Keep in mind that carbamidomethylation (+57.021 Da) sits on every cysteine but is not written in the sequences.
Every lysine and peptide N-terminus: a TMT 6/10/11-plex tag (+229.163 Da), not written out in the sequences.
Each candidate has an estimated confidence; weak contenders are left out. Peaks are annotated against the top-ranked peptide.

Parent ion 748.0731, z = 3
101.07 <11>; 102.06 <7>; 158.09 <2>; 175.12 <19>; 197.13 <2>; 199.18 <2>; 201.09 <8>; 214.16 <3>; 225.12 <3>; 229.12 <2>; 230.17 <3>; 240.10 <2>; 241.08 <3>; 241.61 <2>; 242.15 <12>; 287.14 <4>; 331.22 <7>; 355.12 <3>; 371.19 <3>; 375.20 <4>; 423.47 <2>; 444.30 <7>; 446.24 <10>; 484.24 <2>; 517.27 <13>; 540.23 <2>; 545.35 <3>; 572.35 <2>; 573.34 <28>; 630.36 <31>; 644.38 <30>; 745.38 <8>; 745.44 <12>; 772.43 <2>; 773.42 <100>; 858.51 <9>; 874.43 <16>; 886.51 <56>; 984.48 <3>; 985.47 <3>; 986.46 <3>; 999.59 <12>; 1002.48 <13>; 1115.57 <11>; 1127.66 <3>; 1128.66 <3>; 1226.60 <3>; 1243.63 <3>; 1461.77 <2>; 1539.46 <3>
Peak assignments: 175.12 -> y_1, 375.20 -> y_3, 446.24 -> y_4, 517.27 -> y_5, 630.36 -> y_6, 745.38 -> y_7, 874.43 -> y_8, 1002.48 -> y_9, 1115.57 -> y_10, 1243.63 -> y_11, 331.22 -> b_1, 444.30 -> b_2, 573.34 -> b_3, 644.38 -> b_4, 773.42 -> b_5, 886.51 -> b_6, 999.59 -> b_7, 1127.66 -> b_8, 158.09 -> y_1-NH3, 287.14 -> y_2-NH3, 984.48 -> y_9-H2O, 985.47 -> y_9-NH3, 1226.60 -> y_11-NH3, 545.35 -> a_3, 858.51 -> a_6, 201.09 -> int. EA, 214.16 -> int. LQ-CO, 229.12 -> int. DL, 242.15 -> int. LQ, 371.19 -> int. LQE, 101.07 -> immonium Q, 102.06 -> immonium E, 230.17 -> whole tag, 1128.66 -> b_8 13C
First choice: TLEAELLQLQEDLAAAER
Match confidence: 0.99
Mods: only the fixed ones
Monoisotopic mass: 2241.2055 Da
Error: -3.6 ppm
Intensity explained: 90%
Source protein: Myosin-11a isoform X1 (myh11a, A0A8M9QFE6)
Protein positions: 1691-1708
Neutral mass: 2241.197 Da

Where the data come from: The analysed material came from Danio rerio. Sample details: material: testis; time: 21 days exposure. enzyme=trypsin. Instrument = Q Exactive.